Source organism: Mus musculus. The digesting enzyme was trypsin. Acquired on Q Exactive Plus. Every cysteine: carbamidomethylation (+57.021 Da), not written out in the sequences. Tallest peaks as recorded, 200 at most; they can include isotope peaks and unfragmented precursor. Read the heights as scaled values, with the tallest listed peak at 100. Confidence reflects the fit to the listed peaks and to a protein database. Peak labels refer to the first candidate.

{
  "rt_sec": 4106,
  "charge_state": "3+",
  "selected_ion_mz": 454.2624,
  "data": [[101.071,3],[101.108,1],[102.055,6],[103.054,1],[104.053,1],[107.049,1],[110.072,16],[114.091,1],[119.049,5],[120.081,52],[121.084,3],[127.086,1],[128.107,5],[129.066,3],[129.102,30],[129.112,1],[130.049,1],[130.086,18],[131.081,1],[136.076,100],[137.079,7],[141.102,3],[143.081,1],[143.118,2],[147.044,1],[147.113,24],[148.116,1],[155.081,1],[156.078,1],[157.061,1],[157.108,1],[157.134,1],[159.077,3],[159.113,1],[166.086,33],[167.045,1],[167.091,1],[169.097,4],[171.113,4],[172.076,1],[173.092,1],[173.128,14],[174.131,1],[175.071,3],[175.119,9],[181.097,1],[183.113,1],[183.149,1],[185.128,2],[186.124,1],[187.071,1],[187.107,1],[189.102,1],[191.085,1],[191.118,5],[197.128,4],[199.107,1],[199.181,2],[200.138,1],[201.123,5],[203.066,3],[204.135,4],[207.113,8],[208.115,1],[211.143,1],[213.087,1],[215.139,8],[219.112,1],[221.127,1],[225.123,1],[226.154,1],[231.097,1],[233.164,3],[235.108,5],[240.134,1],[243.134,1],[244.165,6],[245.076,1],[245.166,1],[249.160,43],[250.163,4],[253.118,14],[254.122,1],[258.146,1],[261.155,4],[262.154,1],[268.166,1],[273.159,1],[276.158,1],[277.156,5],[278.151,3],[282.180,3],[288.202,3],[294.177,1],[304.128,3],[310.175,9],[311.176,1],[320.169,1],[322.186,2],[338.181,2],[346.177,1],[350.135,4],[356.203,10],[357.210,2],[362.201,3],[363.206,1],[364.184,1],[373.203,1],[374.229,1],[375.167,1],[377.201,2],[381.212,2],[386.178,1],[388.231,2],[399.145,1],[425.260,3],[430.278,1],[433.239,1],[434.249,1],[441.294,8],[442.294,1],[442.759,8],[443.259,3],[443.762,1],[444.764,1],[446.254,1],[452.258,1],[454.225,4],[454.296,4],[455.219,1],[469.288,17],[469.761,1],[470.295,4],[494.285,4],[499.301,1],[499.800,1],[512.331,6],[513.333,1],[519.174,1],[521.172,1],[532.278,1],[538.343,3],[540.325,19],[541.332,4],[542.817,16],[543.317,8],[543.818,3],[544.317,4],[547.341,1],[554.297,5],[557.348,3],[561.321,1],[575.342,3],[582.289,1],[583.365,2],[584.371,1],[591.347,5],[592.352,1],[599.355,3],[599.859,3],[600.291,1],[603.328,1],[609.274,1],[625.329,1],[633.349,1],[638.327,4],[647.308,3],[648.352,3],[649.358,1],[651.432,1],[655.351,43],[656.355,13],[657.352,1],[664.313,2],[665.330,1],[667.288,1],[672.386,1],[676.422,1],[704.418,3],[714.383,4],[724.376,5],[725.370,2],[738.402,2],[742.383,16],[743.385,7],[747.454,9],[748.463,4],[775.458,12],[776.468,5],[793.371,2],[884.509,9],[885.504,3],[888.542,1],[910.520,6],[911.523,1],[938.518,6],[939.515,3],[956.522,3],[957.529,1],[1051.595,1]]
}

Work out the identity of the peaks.
- 136.076: imm(Y)
- 249.160: a2
- 129.102: y1-H2O
- 147.113: y1
- 130.086: y1-NH3
- 110.072: imm(H)
- 542.817: y9++
- 310.175: y2
- 747.454: y6
- 884.509: y7
- 442.759: y7++
- 543.317: y9++ 13C
- 137.079: imm(Y) 13C
- 591.347: y5
- 277.156: b2
- 494.285: internal SIHR
- 250.163: a2 13C
- 748.463: y6 13C
- 544.317: y9++ 13C3
- 443.259: y7++ 13C
- 599.355: y10++
- 599.859: y10++ 13C
- 282.180: internal PLA
- 543.818: y9++ 13C2
- 338.181: internal SIH
- 381.212: y3
- 377.201: b6-NH3++
- 364.184: b3
- 346.177: b3-H2O
- 1051.595: b9
- 592.352: y5 13C
- 148.116: y1 13C
- 499.301: y8++
- 499.800: y8++ 13C
- 129.112: imm(R)
- 311.176: y2 13C
- 434.249: b7++
- 320.169: internal SIH-H2O
- 443.762: y7++ 13C2
- 101.108: imm(K)
- 374.229: y6++

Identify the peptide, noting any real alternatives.
YISIHRPLAYK (prob. 0.99)

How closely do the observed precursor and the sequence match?
The m/z calculates to 454.2627, so the error is -0.7 ppm.

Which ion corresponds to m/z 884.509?
The peak at m/z 884.509 comes from y7, that is, the last 7 residues (HRPLAYK), charge 1+.